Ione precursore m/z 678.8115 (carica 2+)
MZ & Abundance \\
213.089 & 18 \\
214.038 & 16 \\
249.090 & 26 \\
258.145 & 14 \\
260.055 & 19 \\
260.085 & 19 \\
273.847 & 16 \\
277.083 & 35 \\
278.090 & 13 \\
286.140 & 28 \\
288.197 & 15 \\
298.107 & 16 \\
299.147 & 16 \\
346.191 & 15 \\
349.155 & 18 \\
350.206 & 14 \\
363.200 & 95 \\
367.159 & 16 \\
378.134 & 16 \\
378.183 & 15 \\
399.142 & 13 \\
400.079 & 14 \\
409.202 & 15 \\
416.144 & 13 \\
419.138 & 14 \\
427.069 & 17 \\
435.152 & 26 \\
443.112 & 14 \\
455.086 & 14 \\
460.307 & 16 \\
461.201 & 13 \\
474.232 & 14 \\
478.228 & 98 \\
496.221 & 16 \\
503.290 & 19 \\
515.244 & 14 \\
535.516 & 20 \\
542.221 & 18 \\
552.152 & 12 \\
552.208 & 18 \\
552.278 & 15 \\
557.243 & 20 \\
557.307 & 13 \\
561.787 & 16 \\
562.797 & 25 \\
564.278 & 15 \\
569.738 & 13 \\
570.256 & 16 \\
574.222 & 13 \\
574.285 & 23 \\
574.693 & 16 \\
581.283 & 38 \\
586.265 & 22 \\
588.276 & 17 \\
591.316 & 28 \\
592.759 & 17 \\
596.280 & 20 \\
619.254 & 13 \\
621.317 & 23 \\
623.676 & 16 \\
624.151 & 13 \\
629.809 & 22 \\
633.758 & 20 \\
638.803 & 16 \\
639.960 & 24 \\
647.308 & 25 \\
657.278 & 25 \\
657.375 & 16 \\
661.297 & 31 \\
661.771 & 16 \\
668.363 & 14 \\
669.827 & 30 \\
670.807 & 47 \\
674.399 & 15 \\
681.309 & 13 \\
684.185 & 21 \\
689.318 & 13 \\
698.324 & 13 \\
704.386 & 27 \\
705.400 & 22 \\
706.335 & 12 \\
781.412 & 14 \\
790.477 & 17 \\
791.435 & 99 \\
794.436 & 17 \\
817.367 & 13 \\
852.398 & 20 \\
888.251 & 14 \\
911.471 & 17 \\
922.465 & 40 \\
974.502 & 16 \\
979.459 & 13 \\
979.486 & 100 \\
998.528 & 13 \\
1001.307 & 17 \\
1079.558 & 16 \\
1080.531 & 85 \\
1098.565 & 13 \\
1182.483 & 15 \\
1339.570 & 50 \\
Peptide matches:
  M(+15.99)ETGMSLLN(+0.98)STR	0.99
Mods: oxidation on M1 and deamidation on N9
Precursor mass error: +1.7 ppm
Explained intensity: 33%
Bonds covered: 9 of 11
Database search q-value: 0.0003
Protein: Elongation factor G (fusA, B8H414)
Taxon: Caulobacter vibrioides
Neutral mass: 1355.608 Da
Marked peaks: 249.090 a2 | 277.083 b2 | 363.200 y3 | 378.134 b3 | 435.152 b4 | 461.201 y4-NH3 | 478.228 y4 | 574.285 y5-NH3 | 591.316 y5 | 596.280 y11-H2O++ | 704.386 y6 | 791.435 y7 | 922.465 y8 | 979.486 y9 | 1080.531 y10 | 1182.483 b11

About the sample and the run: The sample derives from Caulobacter vibrioides NA1000. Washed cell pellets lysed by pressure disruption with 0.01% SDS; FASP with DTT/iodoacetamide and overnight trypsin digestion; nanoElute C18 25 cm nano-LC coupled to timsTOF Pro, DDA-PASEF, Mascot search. The sample: strain: NA1000; material: whole cells. Protease: trypsin. The instrument in this experiment was timsTOF Pro.